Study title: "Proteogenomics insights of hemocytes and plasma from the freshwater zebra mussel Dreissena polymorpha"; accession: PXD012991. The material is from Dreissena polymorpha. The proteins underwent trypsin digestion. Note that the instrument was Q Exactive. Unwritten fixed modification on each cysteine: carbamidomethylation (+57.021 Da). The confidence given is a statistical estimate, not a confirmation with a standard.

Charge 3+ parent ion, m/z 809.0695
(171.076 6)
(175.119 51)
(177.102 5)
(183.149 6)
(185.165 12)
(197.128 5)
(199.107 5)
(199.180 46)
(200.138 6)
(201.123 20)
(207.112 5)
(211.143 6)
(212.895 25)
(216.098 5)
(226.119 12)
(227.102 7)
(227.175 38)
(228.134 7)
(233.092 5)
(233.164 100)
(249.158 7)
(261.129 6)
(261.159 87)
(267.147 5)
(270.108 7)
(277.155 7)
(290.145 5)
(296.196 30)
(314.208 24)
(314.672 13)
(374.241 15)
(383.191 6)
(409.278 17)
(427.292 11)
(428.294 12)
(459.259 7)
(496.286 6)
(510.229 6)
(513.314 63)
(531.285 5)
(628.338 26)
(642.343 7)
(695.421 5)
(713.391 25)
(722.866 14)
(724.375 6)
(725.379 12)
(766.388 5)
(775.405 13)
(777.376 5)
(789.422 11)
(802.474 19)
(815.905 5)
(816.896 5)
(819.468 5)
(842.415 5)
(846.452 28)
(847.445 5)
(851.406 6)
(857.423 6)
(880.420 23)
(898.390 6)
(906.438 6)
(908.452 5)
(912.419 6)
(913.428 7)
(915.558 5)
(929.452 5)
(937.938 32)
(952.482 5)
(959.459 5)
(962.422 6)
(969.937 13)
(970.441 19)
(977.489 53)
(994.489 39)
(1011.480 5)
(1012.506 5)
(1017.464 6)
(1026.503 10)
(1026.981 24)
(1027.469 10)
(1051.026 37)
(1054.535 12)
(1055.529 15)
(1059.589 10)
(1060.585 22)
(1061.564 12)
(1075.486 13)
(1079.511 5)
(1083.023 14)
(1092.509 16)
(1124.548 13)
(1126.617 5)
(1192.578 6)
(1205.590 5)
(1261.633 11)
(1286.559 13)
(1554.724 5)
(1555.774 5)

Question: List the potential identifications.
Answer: FLILDEADRM(+15.99)LDMGFEPQIR (prob. 99%)

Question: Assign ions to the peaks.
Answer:
mz,ion
175.119,y1 +R
513.314,y4 +PQI
789.422,y6 +FE
846.452,y7 +G
977.489,y8 +M
1092.509,y9 +D
1205.590,y10 +L
912.419,y15^2
969.937,y16^2 +D
1083.023,y18^2 +IL
261.159,b2 +FL
374.241,b3 +I
496.286,y4-NH3
959.459,y8-H2O
1075.486,y9-NH3
880.420,y15-CH4SO^2
937.938,y16-CH4SO^2
1017.464,y17-H2O^2
1051.026,y18-CH4SO^2
713.391,b6-H2O
233.164,a2
970.441,y16^2 isotope

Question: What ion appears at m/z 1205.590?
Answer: The annotation at m/z 1205.590 is y10, which stands for the last 10 residues (LDMGFEPQIR), charge 1+.

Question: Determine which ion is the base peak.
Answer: The peak at m/z 233.164 is a2: the first 2 residues (FL), charge 1+, minus CO.